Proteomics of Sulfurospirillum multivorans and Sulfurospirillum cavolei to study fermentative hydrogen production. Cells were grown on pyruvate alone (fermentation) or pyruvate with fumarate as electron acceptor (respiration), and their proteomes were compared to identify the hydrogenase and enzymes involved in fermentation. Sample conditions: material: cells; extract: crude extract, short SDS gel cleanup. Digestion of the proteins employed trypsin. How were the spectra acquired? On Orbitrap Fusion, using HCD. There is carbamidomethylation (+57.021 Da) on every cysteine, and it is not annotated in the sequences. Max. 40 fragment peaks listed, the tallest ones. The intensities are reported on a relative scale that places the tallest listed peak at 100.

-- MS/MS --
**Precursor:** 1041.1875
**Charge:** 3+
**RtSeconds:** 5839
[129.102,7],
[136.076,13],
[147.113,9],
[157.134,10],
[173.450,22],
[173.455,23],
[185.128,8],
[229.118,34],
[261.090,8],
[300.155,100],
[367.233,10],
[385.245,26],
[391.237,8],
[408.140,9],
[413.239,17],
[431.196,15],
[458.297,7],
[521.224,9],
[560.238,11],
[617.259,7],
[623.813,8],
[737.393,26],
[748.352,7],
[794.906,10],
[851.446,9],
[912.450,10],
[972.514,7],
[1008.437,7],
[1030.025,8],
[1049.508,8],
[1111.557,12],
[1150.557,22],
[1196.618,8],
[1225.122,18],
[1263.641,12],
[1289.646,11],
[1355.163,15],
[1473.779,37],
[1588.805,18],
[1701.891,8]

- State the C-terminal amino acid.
  Lysine (K)

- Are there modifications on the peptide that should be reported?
  No.

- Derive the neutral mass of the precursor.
  The value is 3120.541 Da, the product of (m/z − 1.00728) and 3.

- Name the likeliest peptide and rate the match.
  - LDAIMEGGLYDEIIDPIITHYQTELMK [very high]

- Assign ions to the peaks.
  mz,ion
300.155,b3
1473.779,y12
229.118,b2
737.393,y12^2
385.245,a4
1150.557,y9
1588.805,y13
1225.122,y21^2
413.239,b4
431.196,int(DAIM)
1355.163,y23^2
136.076,Imm-Y
1263.641,y10
1111.557,y18^2
1289.646,y22^2
912.450,y7
157.134,int(AI-28)
794.906,y13^2
147.113,y1
408.140,int(YDE)
851.446,y14^2
521.224,int(LYDE)
1030.025,y17^2
1701.891,y14
1196.618,y20^2
623.813,y10-17^2
1049.508,y8
261.090,int(ME)
391.237,y3
185.128,int(AI)
972.514,y16^2
129.102,y1-18

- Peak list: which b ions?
  b2, b3 and b4.